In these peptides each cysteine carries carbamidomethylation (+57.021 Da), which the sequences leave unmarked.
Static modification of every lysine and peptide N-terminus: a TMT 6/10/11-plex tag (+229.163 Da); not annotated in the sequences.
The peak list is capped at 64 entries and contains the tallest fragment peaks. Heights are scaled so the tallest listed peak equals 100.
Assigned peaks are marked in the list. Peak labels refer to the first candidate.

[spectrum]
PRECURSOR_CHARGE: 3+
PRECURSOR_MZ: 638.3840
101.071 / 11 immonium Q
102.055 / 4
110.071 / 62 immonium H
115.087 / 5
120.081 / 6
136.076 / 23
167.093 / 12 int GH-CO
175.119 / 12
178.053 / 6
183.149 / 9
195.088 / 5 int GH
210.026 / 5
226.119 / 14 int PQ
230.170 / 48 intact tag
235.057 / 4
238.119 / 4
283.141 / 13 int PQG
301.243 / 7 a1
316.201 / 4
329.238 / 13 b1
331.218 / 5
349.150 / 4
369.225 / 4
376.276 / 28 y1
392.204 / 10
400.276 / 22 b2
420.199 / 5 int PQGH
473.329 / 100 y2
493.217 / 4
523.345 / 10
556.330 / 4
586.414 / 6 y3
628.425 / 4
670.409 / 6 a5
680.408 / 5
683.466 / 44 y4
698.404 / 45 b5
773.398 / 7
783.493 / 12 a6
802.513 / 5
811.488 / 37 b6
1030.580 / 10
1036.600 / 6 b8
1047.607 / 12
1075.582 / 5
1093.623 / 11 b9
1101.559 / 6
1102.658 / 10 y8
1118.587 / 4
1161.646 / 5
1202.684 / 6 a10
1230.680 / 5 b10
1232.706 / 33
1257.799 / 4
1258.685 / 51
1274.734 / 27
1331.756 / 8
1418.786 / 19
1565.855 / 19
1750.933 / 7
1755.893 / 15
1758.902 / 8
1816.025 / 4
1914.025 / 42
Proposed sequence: VAPSNLPQGHPLPK (near certain, 99%)
PTMs: only the fixed ones
Intensity explained: 56%
Bond coverage: 10 of 13
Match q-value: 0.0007
From protein: Uncharacterized protein C6orf132 (C6orf132, Q5T0Z8)
Protein's organism: Homo sapiens
Order not fixed by the main ion series: P3-N5, P7-Q8

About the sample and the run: The sample comes from Homo sapiens. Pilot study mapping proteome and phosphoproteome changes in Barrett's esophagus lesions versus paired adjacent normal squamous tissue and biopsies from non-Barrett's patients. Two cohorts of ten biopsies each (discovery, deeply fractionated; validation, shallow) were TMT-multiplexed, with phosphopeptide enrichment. Sample conditions: material: esophageal biopsy; multiplexed: Barrett's esophagus, paired adjacent normal and non-Barrett's control biopsies. The proteins had been digested by trypsin. MS instrument: Q Exactive HF-X. Fragment m/z values are singly charged equivalents where a charge could be assigned, and as recorded otherwise.